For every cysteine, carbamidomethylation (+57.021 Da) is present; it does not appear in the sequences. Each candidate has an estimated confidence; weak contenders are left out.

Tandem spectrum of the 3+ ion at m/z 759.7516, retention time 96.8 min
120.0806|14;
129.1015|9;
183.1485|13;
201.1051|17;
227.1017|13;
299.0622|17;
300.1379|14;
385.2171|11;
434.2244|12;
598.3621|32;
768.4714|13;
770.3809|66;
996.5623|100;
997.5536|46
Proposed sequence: YHEALGVPISTLPMAVPVNLR - 90%
Modified residues: none; Molecular formula: C104H169N27O28S; Theoretical neutral mass: 2276.2351 Da; Precursor mass error: -0.9 ppm; Share of listed intensity explained: 66%; Backbone bonds with an ion: 5 of 20; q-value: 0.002
Interpreted peaks:
120.0806|14 = none;
129.1015|9 = none;
183.1485|13 = none;
201.1051|17 = none;
227.1017|13 = none;
299.0622|17 = none;
300.1379|14 = internal PMA;
385.2171|11 = y3-NH3;
434.2244|12 = b8++;
598.3621|32 = y5;
768.4714|13 = y7;
770.3809|66 = b7;
996.5623|100 = y9;
997.5536|46 = none

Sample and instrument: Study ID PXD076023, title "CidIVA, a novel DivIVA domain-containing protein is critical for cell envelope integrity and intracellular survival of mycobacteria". Recorded for this sample: organism: Mycobacterium smegmatis; material: cell lysate immunoprecipitate; treatment: anti-FLAG pull-down; time: 12 h growth. The peptides result from digestion with trypsin. Mass spectrometer orbitrap, fragmentation HCD.